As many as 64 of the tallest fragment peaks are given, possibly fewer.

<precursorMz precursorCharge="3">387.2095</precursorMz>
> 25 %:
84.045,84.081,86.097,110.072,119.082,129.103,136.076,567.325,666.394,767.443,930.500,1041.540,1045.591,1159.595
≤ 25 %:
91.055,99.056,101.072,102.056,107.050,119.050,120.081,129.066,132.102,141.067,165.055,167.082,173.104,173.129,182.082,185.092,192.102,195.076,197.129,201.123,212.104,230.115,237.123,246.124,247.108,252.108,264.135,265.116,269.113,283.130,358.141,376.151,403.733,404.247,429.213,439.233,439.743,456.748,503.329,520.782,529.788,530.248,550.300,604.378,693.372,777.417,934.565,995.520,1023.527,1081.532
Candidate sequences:
1) TQYTVKRTY (99%)
Mods: none
Elemental formula: C52H82N14O16
Mass error: +2.9 ppm
Share of listed intensity explained: 57%
Bonds covered: 8 of 8
Protein's organism: Homo sapiens
Order not shown by the fragments: none
Fragment annotation: [(84.045, "immonium Q-NH3"), (84.081, "immonium K-NH3"), (101.072, "immonium Q"), (136.076, "immonium Y"), (173.129, "TV-CO internal"), (182.082, "y1"), (201.123, "TV internal"), (212.104, "b2-H2O"), (230.115, "b2"), (265.116, "y2-H2O"), (283.130, "y2"), (376.151, "b3-NH3"), (439.233, "y3"), (456.748, "y7-H2O(2+)"), (520.782, "y8-H2O(2+)"), (529.788, "y8(2+)"), (550.300, "y4-NH3"), (567.325, "y4"), (666.394, "y5"), (767.443, "y6"), (930.500, "y7"), (1041.540, "y8-NH3")]

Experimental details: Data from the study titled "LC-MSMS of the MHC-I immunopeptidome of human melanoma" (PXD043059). Organism of origin: Homo sapiens. The analysis was done without digesting the sample with a protease. Instrument of acquisition: orbitrap.